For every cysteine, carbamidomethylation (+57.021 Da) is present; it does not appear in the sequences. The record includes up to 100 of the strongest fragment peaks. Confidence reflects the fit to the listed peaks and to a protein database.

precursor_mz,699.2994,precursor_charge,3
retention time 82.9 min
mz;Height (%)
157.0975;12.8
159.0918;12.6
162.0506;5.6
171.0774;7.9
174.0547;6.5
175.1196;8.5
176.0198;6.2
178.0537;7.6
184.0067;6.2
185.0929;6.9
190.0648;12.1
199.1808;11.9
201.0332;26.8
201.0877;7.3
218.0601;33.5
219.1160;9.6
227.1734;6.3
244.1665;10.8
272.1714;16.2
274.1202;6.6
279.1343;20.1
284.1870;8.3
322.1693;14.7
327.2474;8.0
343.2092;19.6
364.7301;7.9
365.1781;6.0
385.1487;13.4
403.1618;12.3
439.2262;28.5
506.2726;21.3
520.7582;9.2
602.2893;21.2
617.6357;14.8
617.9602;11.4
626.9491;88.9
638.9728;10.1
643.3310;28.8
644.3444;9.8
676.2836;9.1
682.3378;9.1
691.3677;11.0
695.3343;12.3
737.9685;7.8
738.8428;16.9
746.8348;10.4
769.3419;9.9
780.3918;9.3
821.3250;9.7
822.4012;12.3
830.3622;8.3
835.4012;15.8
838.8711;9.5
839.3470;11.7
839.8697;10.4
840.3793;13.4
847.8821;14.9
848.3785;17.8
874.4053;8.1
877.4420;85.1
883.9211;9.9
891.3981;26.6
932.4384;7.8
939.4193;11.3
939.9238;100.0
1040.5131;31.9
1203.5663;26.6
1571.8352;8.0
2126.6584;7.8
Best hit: GCPSW(+31.99)SWYYPHHYAPR
Reliability: good, 90%
Alternative assignments: none
PTMs: dioxidation on W5
Chemical formula: C98H122N26O25S
Theoretical neutral mass: 2094.8795 Da
Mass error: -1.5 ppm
Protein match: 5'-3' exoribonuclease 1 (XRN1, P22147)
Species: Saccharomyces cerevisiae
Residues whose order the peaks leave open: G1-C2
Explained peaks: PS-CO internal at 157.0975 | imm W at 159.0918 | y1 at 175.1196 | PS internal at 185.0929 | a2 at 190.0648 | b2 at 218.0601 | y2 at 272.1714 | SW internal at 274.1202 | y5++ at 322.1693 | y3 at 343.2092 | PSW(+31.99)-H2O internal at 385.1487 | PSW(+31.99) internal at 403.1618 | y7++ at 439.2262 | y4 at 506.2726 | y8++ at 520.7582 | y9++ at 602.2893 | y14+++ at 626.9491 | y5 at 643.3310 | y10++ at 695.3343 | y11++ at 738.8428 | y6 at 780.3918 | y12-H2O++ at 838.8711 | y12++ at 847.8821 | y12++ isotope at 848.3785 | y7 at 877.4420 | y13++ at 891.3981 | y14++ at 939.9238 | y8 at 1040.5131 | y9 at 1203.5663

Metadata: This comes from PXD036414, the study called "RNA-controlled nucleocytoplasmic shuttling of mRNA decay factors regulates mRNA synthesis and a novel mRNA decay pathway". The sample was obtained from Saccharomyces cerevisiae. Sample conditions: treatment: anti-FLAG pull-down (bait Xrn1-FLAG); extract: SDS-PAGE in-gel tryptic digest. Enzyme: trypsin. Acquisition details: instrument Q Exactive, fragmentation HCD.